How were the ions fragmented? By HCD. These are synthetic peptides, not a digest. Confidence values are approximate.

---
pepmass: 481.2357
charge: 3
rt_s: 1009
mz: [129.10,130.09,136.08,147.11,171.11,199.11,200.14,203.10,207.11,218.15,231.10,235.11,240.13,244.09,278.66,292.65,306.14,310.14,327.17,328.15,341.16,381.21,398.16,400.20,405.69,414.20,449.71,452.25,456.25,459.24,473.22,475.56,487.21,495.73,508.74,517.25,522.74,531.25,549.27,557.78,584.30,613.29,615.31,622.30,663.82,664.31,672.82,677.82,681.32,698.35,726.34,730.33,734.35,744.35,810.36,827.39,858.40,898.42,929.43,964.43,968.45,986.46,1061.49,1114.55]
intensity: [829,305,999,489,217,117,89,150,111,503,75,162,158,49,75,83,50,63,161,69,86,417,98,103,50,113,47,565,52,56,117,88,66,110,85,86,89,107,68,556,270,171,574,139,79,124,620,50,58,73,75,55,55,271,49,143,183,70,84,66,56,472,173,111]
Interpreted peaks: 147.11 y_1+ | 218.15 y_2+ | 381.21 y_3+ | 452.25 y_4+ | 615.31 y_5+ | 744.35 y_6+ | 858.40 y_7+ | 929.43 y_8+ | 986.46 y_9+ | 1114.55 y_10+ | 557.78 y_10++ | 622.30 y_11++ | 672.82 y_12++ | 199.11 b_2+ | 328.15 b_3+ | 584.30 b_6+ | 292.65 b_6++ | 698.35 b_7+ | 827.39 b_8+ | 414.20 b_8++ | 495.73 b_9++ | 1061.49 b_10+ | 531.25 b_10++ | 129.10 y_1-H2O+ | 130.09 y_1-NH3+ | 200.14 y_2-H2O+ | 726.34 y_6-H2O+ | 968.45 y_9-H2O+ | 549.27 y_10-NH3++ | 613.29 y_11-H2O++ | 663.82 y_12-H2O++ | 664.31 y_12-NH3++ | 310.14 b_3-H2O+ | 681.32 b_7-NH3+ | 341.16 b_7-NH3++ | 810.36 b_8-NH3+ | 405.69 b_8-NH3++ | 487.21 b_9-NH3++ | 522.74 b_10-NH3++ | 171.11 a_2+ | 475.56 p-NH3+++ | 203.10 int(TE-CO) | 207.11 int(YA-CO) | 231.10 int(TE) | 235.11 int(YA) | 244.09 int(NE) | 306.14 int(AYA) | 136.08 imm(Y)
Call: PTEKGANEYAYAK
Match probability: 99%
Competing matches: none found
Monoisotopic mass: 1440.6885 Da
Measured neutral mass: 1440.685 Da